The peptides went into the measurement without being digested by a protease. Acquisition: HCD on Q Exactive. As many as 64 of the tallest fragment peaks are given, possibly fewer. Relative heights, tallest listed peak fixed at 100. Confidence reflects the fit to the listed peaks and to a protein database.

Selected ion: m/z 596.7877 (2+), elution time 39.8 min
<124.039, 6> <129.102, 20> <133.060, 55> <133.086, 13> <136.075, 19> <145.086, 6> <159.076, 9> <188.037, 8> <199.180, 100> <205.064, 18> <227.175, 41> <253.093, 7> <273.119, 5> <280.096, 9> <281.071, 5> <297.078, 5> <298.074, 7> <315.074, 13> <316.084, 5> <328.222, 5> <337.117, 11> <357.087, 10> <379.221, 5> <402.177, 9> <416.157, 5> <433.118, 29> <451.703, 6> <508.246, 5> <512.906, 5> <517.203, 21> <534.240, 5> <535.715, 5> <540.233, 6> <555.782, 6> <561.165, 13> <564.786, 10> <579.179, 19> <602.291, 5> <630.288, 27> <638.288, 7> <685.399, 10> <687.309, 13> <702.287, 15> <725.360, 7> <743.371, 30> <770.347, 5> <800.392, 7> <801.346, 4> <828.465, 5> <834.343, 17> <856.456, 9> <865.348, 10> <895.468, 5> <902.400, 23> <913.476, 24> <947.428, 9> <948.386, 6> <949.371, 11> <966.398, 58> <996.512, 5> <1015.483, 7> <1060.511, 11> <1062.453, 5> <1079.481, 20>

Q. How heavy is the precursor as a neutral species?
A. 1191.561 Da = 2 × (m/z − 1.00728).

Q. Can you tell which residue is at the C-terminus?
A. That is asparagine (N).

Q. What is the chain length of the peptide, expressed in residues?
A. Its length is 10 residues.

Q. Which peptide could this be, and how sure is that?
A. ILTYHDIGM(ox)N
Posterior probability: 99%

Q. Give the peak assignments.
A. y(1) at 133.06, imm Y at 136.08, a(2) at 199.18, int. GM(ox) at 205.06, b(2) at 227.18, int. HD at 253.09, y(3)-CH4SO at 273.12, y(2) at 280.10, b(3) at 328.22, y(3) at 337.12, int. TYH at 402.18, int. YHD at 416.16, int. TYHD at 517.20, precursor-CH4SO^2 at 564.79, y(6)-CH4SO at 638.29, y(6) at 702.29, b(6)-H2O at 725.36, b(6) at 743.37, y(7)-CH4SO at 801.35, a(7) at 828.47, b(7) at 856.46, y(7) at 865.35, b(8)-H2O at 895.47, y(8)-CH4SO at 902.40, b(8) at 913.48, y(8)-H2O at 948.39, y(8)-NH3 at 949.37, y(8) at 966.40, b(9)-CH4SO at 996.51, y(9)-CH4SO at 1015.48, b(9) at 1060.51, y(9)-NH3 at 1062.45, y(9) at 1079.48

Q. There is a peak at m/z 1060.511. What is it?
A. m/z 1060.511 is labelled b(9), which refers to the first 9 residues (ILTYHDIGM), charge 1+.